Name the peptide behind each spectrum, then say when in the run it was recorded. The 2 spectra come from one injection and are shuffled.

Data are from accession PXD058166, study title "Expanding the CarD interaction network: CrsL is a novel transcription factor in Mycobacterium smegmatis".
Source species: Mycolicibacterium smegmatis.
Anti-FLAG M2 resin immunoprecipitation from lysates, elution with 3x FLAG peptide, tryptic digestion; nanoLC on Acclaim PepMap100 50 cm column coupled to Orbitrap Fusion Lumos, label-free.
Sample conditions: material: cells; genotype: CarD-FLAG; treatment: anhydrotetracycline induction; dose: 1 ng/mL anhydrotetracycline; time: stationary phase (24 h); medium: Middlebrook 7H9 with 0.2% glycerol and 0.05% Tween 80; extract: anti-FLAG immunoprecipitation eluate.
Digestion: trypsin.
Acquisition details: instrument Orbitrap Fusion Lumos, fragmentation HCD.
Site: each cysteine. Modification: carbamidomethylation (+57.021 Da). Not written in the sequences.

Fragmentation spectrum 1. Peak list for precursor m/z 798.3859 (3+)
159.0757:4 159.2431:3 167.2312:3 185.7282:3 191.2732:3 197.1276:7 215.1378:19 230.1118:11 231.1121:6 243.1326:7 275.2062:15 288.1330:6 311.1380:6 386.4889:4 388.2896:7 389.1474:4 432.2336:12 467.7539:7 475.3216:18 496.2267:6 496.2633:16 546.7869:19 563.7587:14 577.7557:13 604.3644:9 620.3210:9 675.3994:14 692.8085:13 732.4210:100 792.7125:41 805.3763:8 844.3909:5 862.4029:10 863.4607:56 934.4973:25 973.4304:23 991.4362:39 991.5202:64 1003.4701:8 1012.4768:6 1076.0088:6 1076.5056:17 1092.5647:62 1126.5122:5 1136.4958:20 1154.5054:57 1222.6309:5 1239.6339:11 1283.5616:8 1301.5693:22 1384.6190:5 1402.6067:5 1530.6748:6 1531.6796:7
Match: ELQDRYGEYFTGAMGAESIKK 99%
Labelled peaks: 732.42 [y7]; 991.52 [y10]; 1092.56 [y11]; 1154.51 [b9]; 863.46 [y8]; 792.71 [precursor-17^3+]; 991.44 [b8]; 934.50 [y9]; 973.43 [b8-18]; 1301.57 [b10]; 1136.50 [b9-18]; 546.79 [y11^2+]; 215.14 [a2]; 475.32 [y4]; 496.26 [y10^2+]; 275.21 [y2]; 675.40 [y6]; 577.76 [b9^2+]; 692.81 [b11-18^2+]; 432.23 [y8^2+]; 1239.63 [y12]; 230.11 [internal-TGA]; 862.40 [b7]; 620.32 [y12^2+]; 604.36 [y5]; 1003.47 [y18-17^2+]; 1283.56 [b10-18]; 805.38 [b6]; 243.13 [b2]; 1531.68 [b13 13C]; 467.75 [y9^2+]; 388.29 [y3]; 1076.01 [y19^2+]; 311.14 [internal-YF]; 1530.67 [b13]; 496.23 [b8^2+]; 844.39 [b7-18]; 1384.62 [b11-18]; 1126.51 [a9]; 159.08 [internal-TG]; 389.15 [internal-MGAE]
tR = 38.1 min

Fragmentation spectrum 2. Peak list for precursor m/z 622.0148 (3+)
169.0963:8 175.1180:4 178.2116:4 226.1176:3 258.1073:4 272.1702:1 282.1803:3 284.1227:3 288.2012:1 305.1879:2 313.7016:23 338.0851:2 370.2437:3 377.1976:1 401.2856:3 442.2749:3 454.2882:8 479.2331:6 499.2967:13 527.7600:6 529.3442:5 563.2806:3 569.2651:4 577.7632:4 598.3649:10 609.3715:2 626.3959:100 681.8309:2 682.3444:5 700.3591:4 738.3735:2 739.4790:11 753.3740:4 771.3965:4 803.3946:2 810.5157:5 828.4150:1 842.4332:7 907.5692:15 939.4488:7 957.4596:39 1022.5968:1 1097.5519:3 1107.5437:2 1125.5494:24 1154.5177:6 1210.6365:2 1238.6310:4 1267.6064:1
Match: ESDRVIAADPAIPQLLR 99%
Labelled peaks: 626.40 [y5]; 957.46 [b9]; 1125.55 [b11]; 313.70 [y5^2+]; 907.57 [y8]; 739.48 [y6]; 169.10 [internal-PA]; 454.29 [y8^2+]; 842.43 [b8]; 939.45 [b9-18]; 527.76 [b10^2+]; 479.23 [b9^2+]; 810.52 [y7]; 682.34 [b6-18]; 529.34 [y4]; 771.40 [b7]; 258.11 [internal-AAD]; 700.36 [b6]; 175.12 [y1]; 1238.63 [b12]; 569.27 [b5-18]; 401.29 [y3]; 284.12 [internal-ADP]; 563.28 [b11^2+]; 226.12 [internal-PQ]; 370.24 [y6^2+]; 1097.55 [a11]; 282.18 [internal-PAI]; 609.37 [y5-17]; 1210.64 [a12]; 1107.54 [b11-18]; 305.19 [y5-17^2+]; 377.20 [b7-18^2+]; 288.20 [y2]; 1022.60 [y9]
tR = 46.8 min